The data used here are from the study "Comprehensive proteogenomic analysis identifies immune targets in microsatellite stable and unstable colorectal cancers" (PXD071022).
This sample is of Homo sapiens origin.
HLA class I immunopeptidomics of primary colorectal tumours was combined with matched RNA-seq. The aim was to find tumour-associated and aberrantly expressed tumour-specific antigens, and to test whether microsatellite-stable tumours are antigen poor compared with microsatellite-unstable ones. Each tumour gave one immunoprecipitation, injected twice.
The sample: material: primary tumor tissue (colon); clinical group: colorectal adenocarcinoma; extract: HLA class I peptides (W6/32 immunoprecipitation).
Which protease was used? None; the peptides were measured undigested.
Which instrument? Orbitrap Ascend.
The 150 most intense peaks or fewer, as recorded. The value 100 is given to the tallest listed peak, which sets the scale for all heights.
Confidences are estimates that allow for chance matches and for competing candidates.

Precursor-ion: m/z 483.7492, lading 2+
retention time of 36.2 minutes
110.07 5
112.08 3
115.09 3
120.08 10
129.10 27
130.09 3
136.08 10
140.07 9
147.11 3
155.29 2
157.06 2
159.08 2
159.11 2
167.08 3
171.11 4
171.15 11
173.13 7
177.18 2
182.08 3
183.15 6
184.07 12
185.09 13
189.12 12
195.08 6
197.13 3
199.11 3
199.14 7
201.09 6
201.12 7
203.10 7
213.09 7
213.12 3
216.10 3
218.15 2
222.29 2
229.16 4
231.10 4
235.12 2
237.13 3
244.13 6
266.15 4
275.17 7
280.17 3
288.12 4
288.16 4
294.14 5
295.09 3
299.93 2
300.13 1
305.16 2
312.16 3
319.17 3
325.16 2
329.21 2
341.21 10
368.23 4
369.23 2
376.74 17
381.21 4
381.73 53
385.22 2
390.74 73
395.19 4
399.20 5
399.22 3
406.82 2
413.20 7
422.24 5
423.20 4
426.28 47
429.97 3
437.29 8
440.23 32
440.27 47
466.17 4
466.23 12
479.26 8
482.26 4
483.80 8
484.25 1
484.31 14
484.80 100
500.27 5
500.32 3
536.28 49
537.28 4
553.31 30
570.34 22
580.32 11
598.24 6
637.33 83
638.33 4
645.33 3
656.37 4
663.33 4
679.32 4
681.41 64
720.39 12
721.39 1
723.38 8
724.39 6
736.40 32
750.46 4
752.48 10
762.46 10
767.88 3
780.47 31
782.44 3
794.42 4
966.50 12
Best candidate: ETVTGGFGAK
Certainty: near certain
Elemental formula: C42H67N11O15; Monoisotopic mass: 965.4818 Da; Precursor error: +2.1 ppm; Bonds covered: 8 of 9; Order taken from the database: E1-T2
Fragment matches: imm. F 120.08, y1-H2O 129.10, y1-NH3 130.09, y1 147.11, y2-NH3 201.12, a2 203.10, b2-H2O 213.09, int(TGG) 216.10, y2 218.15, b2 231.10, y3 275.17, b3-H2O 312.16, y7++ 319.17, b4-H2O 413.20, y4 422.24, y5 479.26, y6 536.28, y6 M+1 537.28, y7 637.33, y7 M+1 638.33, y8 736.40, parent 966.50